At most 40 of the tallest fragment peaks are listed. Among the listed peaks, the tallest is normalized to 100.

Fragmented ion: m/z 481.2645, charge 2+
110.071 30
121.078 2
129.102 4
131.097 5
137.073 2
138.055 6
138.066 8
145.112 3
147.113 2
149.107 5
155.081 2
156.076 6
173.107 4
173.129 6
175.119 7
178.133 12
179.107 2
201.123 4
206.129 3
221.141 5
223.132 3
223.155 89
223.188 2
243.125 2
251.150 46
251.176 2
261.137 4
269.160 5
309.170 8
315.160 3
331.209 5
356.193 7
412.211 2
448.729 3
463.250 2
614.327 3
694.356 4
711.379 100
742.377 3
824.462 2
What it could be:
* HIPGPEGVR (confidence 0.99)
PTMs: none | Molecular formula: C42H68N14O12 | Error: +0.3 ppm | Share of listed intensity explained: 71% | Bond coverage: 5 of 8 | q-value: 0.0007 | Order taken from the database: G4-E6, G7-V8
Fragment matches: {"y7": 711.379, "a2": 223.155, "b2": 251.150, "imm. H": 110.071, "y7^2+": 356.193, "y1": 175.119, "y3": 331.209, "y7-NH3": 694.356, "y6": 614.327, "internal PG": 155.081, "y8": 824.462}

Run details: Derived from Physcomitrium patens. The sample: material: protonema; treatment: low light; mixed genotypes: wild type background (plastid roGFP2 sensor line) and gr1 knockout. The digesting enzyme was trypsin. Instrument: Q Exactive (fragmentation by HCD).